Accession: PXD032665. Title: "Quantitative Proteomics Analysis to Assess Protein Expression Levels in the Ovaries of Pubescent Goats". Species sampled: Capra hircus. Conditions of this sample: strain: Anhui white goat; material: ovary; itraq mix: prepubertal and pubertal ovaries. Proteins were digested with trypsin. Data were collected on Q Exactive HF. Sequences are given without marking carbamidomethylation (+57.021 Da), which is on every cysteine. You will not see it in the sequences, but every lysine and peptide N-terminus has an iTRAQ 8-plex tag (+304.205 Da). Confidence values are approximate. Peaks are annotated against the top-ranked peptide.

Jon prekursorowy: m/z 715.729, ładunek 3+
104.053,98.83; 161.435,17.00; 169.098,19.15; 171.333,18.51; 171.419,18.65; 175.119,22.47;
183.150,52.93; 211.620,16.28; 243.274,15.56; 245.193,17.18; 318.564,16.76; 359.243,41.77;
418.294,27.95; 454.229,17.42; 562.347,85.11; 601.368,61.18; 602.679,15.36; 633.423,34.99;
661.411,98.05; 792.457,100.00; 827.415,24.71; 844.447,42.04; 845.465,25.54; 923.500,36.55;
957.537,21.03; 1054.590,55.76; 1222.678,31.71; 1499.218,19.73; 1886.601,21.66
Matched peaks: 175.12: y1 +R, 359.24: y3 +AL, 601.37: y5 +LE, 844.45: y7 +QD, 957.54: y8 +I, 1054.59: y9 +P, 1222.68: y11 +PA, 418.29: b1 +L, 562.35: b3 +SG, 661.41: b4 +V, 792.46: b5 +M, 923.50: b6 +M, 827.42: y7-NH3, 633.42: a4, 169.10: internal PA, 454.23: internal PIQD, 104.05: imm M
Hits:
* LSGVMMPAPIQDLEALR	confident
PTMs: only the fixed ones
Molecular formula: C87[13C]7H161N24[15N]O27S2
Explained intensity: 76%
Bond coverage: 11 of 16
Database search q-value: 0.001
Organism: Capra hircus
Measured neutral mass: 2144.165 Da
Stretches of unproven order: S2-G3, P7-A8, Q11-D12, L13-E14, A15-L16